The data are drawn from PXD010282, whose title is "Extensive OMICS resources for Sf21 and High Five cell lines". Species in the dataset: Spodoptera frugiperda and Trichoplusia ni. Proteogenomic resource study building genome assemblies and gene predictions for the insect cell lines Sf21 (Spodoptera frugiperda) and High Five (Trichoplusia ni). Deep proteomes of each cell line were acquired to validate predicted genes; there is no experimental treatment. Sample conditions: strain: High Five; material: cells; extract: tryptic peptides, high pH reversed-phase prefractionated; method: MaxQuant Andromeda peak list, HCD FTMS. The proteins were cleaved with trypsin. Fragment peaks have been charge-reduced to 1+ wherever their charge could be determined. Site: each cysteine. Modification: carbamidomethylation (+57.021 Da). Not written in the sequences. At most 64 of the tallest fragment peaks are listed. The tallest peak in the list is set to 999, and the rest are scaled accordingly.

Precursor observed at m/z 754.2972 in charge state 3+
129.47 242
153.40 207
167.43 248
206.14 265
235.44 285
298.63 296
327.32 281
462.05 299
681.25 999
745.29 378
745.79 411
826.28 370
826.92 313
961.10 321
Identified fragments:
745.79 y12²⁺
Best hit: NCPEGGRDSSNQTCYNCNK (confidence 0.60); or another sequence or form (confidence 0.40)